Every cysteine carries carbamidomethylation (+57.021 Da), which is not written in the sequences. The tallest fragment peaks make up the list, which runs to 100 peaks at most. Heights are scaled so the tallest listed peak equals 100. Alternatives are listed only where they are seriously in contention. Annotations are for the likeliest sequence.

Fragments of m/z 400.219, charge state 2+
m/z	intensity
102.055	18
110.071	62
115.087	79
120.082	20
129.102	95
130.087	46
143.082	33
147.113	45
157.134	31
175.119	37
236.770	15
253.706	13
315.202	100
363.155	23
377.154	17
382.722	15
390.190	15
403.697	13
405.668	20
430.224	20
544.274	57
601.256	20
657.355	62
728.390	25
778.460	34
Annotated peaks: 147.113 -> y1 +K, 315.202 -> y3 +PA, 430.224 -> y4 +D, 544.274 -> y5 +N, 657.355 -> y6 +L, 728.390 -> y7 +A, 143.082 -> b2 +AA, 129.102 -> y1-18, 130.087 -> y1-17, 115.087 -> a2
Match: AALNDPAK
Assignment confidence: high
Share of listed intensity explained: 61%; Protein match: Altered inheritance of mitochondria protein 46, mitochondrial (AIM46, P38885); Protein's organism: Saccharomyces cerevisiae; Measured neutral mass: 798.423 Da; Stretches of unproven order: P6-A7

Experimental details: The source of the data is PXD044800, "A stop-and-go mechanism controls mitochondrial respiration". Organism(s): Saccharomyces cerevisiae. Sample conditions: material: mitochondria. Digestion of the proteins employed trypsin. Mass spectrometer used: Orbitrap Exploris 480.